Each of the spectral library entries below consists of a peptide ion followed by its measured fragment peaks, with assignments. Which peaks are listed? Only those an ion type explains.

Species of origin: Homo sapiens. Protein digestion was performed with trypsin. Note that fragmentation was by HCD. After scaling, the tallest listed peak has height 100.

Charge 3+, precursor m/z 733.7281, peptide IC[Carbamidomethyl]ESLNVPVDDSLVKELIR
102.055 | 7.60 [immonium E]
133.043 | 8.23 [immonium C(cam)]
169.133 | 16.21 [VP-CO internal]
173.128 | 5.26 [SL-CO internal]
175.119 | 12.95 [y1+]
183.113 | 8.23 [SL-H2O internal]
186.124 | 17.22 [NV-CO internal]
197.129 | 11.68 [VP internal]
201.123 | 6.74 [SL internal]
214.118 | 6.98 [NV internal]
228.134 | 14.75 [LN internal]
246.127 | 9.95 [a2+]
262.085 | 5.39 [C[Carbamidomethyl]E-CO internal]
274.122 | 29.00 [b2+]
290.080 | 14.77 [C[Carbamidomethyl]E internal]
312.155 | 22.19 [PVD internal]
315.167 | 16.98 [SLN internal]
359.101 | 8.93 [C[Carbamidomethyl]ES-H2O internal]
377.112 | 9.80 [C[Carbamidomethyl]ES internal]
401.285 | 4.91 [y3+]
403.161 | 6.07 [b3+]
414.231 | 5.18 [SLNV internal]
427.181 | 10.38 [PVDD internal]
444.205 | 6.27 [ESLN internal]
472.188 | 8.61 [b4-H2O+]
479.307 | 2.46 [y8++]
490.195 | 6.59 [b4+]
530.325 | 7.34 [y4+]
594.338 | 8.97 [y10++]
627.298 | 2.69 [PVDDSL internal]
643.861 | 5.10 [y11++]
658.420 | 13.61 [y5+]
683.386 | 5.72 [y12-H2O++]
692.395 | 100.00 [y12++]
741.926 | 9.06 [y13++]
742.431 | 9.81 [y13++ M+1]
757.493 | 11.34 [y6+]
870.570 | 4.76 [y7+]
957.612 | 12.48 [y8+]
1072.637 | 8.91 [y9+]
1187.654 | 16.88 [y10+]
1366.759 | 2.61 [y12-NH3+]
1383.782 | 72.95 [y12+]
Certainty: very high

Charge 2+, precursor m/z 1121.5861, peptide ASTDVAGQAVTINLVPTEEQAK
129.102 | 4.50 [y1-H2O+]
357.139 | 2.62 [b4-H2O+]
375.151 | 4.98 [b4+]
474.220 | 3.50 [b5+]
475.251 | 4.70 [y4+]
545.259 | 8.92 [b6+]
602.281 | 3.00 [b7+]
702.337 | 3.11 [a8+]
730.336 | 5.40 [b8+]
801.373 | 11.92 [b9+]
802.394 | 100.00 [y7+]
883.412 | 4.46 [b10-NH3+]
900.438 | 11.98 [b10+]
901.461 | 17.07 [y8+]
1001.484 | 4.16 [b11+]
1096.558 | 4.63 [b12-H2O+]
1128.589 | 17.26 [y10+]
1241.665 | 5.33 [y11+]
1325.684 | 4.86 [y12-NH3+]
1341.681 | 2.88 [b14+]
1342.720 | 33.84 [y12+]
1422.736 | 3.68 [b15-H2O+]
1440.766 | 3.09 [b15+]
1441.773 | 15.06 [y13+]
1512.821 | 10.33 [y14+]
1697.893 | 3.96 [y16+]
1768.929 | 3.33 [y17+]
1769.933 | 5.51 [y17+ M+1]
Certainty: very high